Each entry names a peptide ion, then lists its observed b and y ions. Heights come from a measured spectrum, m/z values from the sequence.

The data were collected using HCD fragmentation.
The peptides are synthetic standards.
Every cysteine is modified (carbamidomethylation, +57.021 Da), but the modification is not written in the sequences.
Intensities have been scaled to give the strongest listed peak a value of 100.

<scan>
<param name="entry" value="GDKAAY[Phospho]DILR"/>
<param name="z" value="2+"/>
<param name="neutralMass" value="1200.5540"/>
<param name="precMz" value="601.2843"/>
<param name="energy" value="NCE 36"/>
<mz_array>173.056 175.119 288.203 301.151 372.188 401.287 415.694 443.225 451.213 515.260 516.314 572.774 686.255 759.344 801.281 830.381 901.418 914.366 1029.513</mz_array>
<intensity_array>3 26 10 4 21 28 1 4 1 17 8 2 1 22 3 79 100 1 3</intensity_array>
<label>"b2" "y1" "y2" "b3" "b4" "y3" "y6^2" "b5" "y7^2" "y8^2" "y4" "y9^2" "b6" "y5" "b7" "y6" "y7" "b8" "y8"</label>
</scan>

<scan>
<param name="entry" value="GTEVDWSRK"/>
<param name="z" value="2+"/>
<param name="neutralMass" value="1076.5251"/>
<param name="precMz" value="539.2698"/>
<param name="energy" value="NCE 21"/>
<mz_array>147.113 159.076 288.119 387.187 390.246 395.714 460.235 466.217 502.214 510.759 576.325 688.294 691.352 790.421 919.463 931.427</mz_array>
<intensity_array>8 15 38 25 18 29 56 4 39 9 78 3 100 51 25 15</intensity_array>
<label>"y1" "b2" "b3" "b4" "y3" "y6^2" "y7^2" "b8^2" "b5" "y8^2" "y4" "b6" "y5" "y6" "y7" "b8"</label>
</scan>

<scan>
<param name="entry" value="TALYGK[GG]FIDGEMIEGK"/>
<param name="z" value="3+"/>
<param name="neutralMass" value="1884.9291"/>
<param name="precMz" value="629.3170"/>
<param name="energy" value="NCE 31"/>
<mz_array>147.113 173.092 204.134 286.176 333.177 446.261 577.301 690.845 706.344 719.356 763.365 777.387 800.887 857.429 878.392 895.467 991.477 1138.545</mz_array>
<intensity_array>44 100 32 37 22 22 28 15 10 37 44 16 33 21 80 11 34 40</intensity_array>
<label>"y1" "b2" "y2" "b3" "y3" "y4" "y5" "y11^2" "y6" "y12^2" "y7" "b13^2" "y13^2" "y14^2" "y8" "b7" "y9" "y10"</label>
</scan>

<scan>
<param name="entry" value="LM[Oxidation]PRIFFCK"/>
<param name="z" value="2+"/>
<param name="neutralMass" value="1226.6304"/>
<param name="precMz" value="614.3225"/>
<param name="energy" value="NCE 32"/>
<mz_array>147.113 261.127 307.143 387.720 454.212 461.254 484.263 514.281 541.270 557.780 601.280 627.365 714.364 774.433 870.465 921.502 967.518 1081.532 1114.554</mz_array>
<intensity_array>42 25 58 5 19 3 39 5 3 20 7 6 4 23 2 43 100 15 3</intensity_array>
<label>"y1" "b2" "y2" "b6^2" "y3" "b7^2" "y7^2" "b4" "b8^2" "y8^2" "y4" "b5" "y5" "b6" "y6" "b7" "y7" "b8" "y8"</label>
</scan>

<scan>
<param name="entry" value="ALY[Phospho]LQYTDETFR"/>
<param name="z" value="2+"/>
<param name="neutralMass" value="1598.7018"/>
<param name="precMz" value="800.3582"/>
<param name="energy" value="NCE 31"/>
<mz_array>175.119 185.128 322.187 423.235 428.158 541.242 552.278 667.305 669.301 768.352 832.364 931.416 1059.474 1172.558 1415.588</mz_array>
<intensity_array>8 23 4 8 100 17 17 14 7 39 2 76 51 42 18</intensity_array>
<label>"y1" "b2" "y2" "y3" "b3" "b4" "y4" "y5" "b5" "y6" "b6" "y7" "y8" "y9" "y10"</label>
</scan>

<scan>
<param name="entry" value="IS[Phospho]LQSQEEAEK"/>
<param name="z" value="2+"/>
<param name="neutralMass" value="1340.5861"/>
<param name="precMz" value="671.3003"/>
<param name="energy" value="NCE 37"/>
<mz_array>147.113 276.155 281.090 347.193 476.235 605.278 733.336 820.368 948.427 1061.511</mz_array>
<intensity_array>21 10 5 32 25 31 15 100 25 11</intensity_array>
<label>"y1" "y2" "b2" "y3" "y4" "y5" "y6" "y7" "y8" "y9"</label>
</scan>

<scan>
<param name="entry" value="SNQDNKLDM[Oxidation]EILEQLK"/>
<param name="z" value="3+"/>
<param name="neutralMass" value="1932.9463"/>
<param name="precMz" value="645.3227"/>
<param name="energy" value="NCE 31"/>
<mz_array>147.113 202.082 260.197 388.255 445.168 510.276 517.298 531.730 596.251 624.331 630.382 688.379 743.466 745.400 802.914 866.943 872.509 915.417 1019.544 1134.571 1191.495 1247.655</mz_array>
<intensity_array>29 39 21 16 3 5 39 3 5 3 100 11 37 21 32 16 24 11 8 16 5 11</intensity_array>
<label>"y1" "b2" "y2" "y3" "b4" "y8^2" "y4" "b9^2" "b10^2" "y10^2" "y5" "y11^2" "y6" "y12^2" "y13^2" "y14^2" "y7" "b8" "y8" "y9" "b10" "y10"</label>
</scan>

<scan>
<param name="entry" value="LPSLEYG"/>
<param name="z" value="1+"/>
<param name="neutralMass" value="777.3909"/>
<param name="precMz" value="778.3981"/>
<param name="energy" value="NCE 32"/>
<mz_array>211.144 239.103 298.176 368.145 411.260 481.229 540.303 665.314 703.366</mz_array>
<intensity_array>30 20 100 4 29 2 71 30 17</intensity_array>
<label>"b2" "y2" "b3" "y3" "b4" "y4" "b5" "y6" "b6"</label>
</scan>

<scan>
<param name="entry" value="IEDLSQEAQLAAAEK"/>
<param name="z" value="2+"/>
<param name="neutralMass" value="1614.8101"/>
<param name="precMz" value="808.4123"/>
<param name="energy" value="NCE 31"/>
<mz_array>147.113 243.134 276.155 347.193 358.161 418.230 471.245 489.267 558.277 602.351 686.336 730.409 801.446 815.378 886.415 930.489 1014.474 1058.548 1127.558 1145.580 1258.664 1373.691 1502.733</mz_array>
<intensity_array>8 35 8 19 100 29 7 28 4 21 2 14 37 2 2 33 2 20 5 49 8 18 3</intensity_array>
<label>"y1" "b2" "y2" "y3" "b3" "y4" "b4" "y5" "b5" "y6" "b6" "y7" "y8" "b7" "b8" "y9" "b9" "y10" "b10" "y11" "y12" "y13" "y14"</label>
</scan>